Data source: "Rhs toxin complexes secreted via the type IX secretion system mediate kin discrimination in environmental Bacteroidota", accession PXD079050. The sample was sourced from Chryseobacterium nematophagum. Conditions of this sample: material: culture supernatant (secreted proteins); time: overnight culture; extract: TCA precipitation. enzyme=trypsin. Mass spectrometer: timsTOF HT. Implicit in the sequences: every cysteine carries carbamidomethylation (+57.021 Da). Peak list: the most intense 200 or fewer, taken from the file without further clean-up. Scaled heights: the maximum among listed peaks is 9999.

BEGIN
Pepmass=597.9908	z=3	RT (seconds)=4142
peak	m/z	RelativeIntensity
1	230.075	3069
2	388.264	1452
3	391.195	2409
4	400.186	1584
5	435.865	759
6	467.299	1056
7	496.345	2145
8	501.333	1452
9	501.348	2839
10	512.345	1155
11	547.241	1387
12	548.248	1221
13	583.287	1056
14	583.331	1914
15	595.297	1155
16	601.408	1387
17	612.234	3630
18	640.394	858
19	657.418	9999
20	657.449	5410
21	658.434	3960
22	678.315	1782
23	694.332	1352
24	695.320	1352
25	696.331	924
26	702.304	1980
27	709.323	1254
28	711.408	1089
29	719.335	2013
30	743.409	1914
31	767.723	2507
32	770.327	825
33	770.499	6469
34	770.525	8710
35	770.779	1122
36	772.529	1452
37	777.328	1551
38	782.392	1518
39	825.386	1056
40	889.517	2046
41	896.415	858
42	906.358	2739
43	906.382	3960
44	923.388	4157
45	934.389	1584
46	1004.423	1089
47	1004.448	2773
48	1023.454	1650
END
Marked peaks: 501.333: y(4)+, 657.418: y(6)+, 770.525: y(7)+, 400.186: b(4)+, 547.241: b(5)+, 694.332: b(6)+, 923.388: b(8)+, 640.394: y(6)-NH3+, 906.358: b(8)-NH3+, 1004.448: b(9)-H2O+
What it could be:
#1 EAAQFFDNVIGVILQK, strong, 90%
Modifications: none; Chemical formula: C83H130N20O24; Share of listed intensity explained: 32%; Source protein: Outer membrane protein assembly factor BamD (bamD, A0A3M7TGE9); Protein positions: 69-84; Organism: Chryseobacterium nematophagum; Measured neutral mass: 1790.951 Da; Stretches of unproven order: E1-Q4, D7-N8, G11-V12, I13-K16